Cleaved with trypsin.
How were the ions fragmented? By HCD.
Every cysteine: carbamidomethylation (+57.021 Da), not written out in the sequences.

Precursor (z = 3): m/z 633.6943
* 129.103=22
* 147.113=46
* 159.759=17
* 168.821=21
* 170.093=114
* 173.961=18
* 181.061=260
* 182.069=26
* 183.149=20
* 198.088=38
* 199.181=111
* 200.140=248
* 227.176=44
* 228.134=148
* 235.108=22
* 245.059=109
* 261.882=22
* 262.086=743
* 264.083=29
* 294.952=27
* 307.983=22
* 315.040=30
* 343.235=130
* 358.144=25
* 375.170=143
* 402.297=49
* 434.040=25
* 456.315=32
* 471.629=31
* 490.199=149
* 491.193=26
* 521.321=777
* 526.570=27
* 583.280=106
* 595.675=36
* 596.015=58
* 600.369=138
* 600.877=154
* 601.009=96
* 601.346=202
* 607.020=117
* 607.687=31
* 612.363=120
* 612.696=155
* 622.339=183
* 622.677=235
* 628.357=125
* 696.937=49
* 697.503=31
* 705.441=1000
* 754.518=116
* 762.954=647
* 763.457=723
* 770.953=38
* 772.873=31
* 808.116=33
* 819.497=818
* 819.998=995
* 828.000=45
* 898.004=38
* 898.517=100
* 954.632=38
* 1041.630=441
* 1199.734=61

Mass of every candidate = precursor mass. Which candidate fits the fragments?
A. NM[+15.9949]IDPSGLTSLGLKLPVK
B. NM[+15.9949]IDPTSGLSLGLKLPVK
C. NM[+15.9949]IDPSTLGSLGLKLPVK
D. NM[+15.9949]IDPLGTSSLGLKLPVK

NM[+15.9949]IDPLGTSSLGLKLPVK, option D.

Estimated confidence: almost certain
Ion assignments: 705.441 y14++, 819.998 y16++ iso1, 819.497 y16++, 262.086 b2+, 763.457 y15++ iso1, 762.954 y15++, 612.696 parent-CH4SO+++ iso1, 490.199 b4+, 375.170 b3+, 600.369 y12++, 343.235 y3+, 612.363 parent-CH4SO+++, 754.518 y7+, 245.059 b2-NH3+, 1199.734 y12+, 596.015 y17+++ iso1, 696.937 y14-NH3++, 147.113 y1+, 198.088 b2-CH4SO+, 954.632 y9+, 595.675 y17+++, 456.315 y4+, 697.503 y6+, 358.144 b3-NH3+, 129.103 y1-H2O+